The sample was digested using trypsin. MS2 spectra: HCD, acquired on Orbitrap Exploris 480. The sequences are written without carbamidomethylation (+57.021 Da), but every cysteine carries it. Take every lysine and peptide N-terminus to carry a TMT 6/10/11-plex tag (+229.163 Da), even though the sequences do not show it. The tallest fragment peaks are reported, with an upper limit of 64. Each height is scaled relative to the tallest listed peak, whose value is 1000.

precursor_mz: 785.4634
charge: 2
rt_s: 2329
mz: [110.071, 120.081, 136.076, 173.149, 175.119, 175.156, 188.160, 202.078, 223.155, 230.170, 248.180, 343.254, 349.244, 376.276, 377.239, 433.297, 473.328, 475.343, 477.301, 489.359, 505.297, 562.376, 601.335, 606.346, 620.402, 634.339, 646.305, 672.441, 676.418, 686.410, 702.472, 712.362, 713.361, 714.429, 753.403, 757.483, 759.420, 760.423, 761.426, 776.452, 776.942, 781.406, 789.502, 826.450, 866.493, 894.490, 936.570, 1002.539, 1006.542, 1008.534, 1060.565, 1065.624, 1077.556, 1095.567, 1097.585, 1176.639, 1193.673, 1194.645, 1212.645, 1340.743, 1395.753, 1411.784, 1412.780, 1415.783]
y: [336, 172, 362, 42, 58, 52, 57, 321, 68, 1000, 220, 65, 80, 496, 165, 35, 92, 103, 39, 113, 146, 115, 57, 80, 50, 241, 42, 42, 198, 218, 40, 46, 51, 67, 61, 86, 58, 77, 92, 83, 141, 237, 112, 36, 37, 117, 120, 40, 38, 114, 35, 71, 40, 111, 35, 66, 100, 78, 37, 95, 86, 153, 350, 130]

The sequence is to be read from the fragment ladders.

The precursor m/z of 785.4634 at charge 2+ translates to a neutral mass of 1568.912 Da.

We read the y series from the C-terminus, starting from water plus a proton (19.018):
y1 376.276: +357.258 = K(+229.16)
y2 475.343: +99.067 = V
y3 562.376: +87.033 = S
y4 676.418: +114.042 = N
y5 789.502: +113.084 = L/I
y6 936.570: +147.068 = F
y8 1193.673: +257.103 = tentatively A + W, or C(+57.02) + P, or E + Q, order unknown
Last y ion to MH+: 376.25 = F with the terminal +229.16

b ions, from the N-terminus, starting at a proton (1.007):
b1 377.239: +376.232 = F with the terminal +229.16
b2 505.297: +128.058 = Q
b3 634.339: +129.042 = E
b4 781.406: +147.067 = F
b5 894.490: +113.084 = L/I
b6 1008.534: +114.044 = N
b7 1095.567: +87.033 = S
b8 1194.645: +99.078 = V
Last b -> MH+ - H2O (whole peptide): 357.26 = K(+229.16)

The spectrum matches FQEFINSVK, whose calculated mass is 1568.897 Da. Caveat: nothing in these steps tells L from I.

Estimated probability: 90%
Explained peaks: tag ion (230.17), y1 (376.28), b3 (634.34), b4 (781.41), y4 (676.42), imm F (120.08), b1 (377.24), b2 (505.30), parent-NH3++ (776.94), y6 (936.57), b5 (894.49), y3 (562.38), b6 (1008.53), y5 (789.50), b7 (1095.57), y2 (475.34), y8 (1193.67), parent-H2O++ (776.45), a3 (606.35), a1 (349.24), b8 (1194.65), b7-H2O (1077.56), a2 (477.30), a5 (866.49)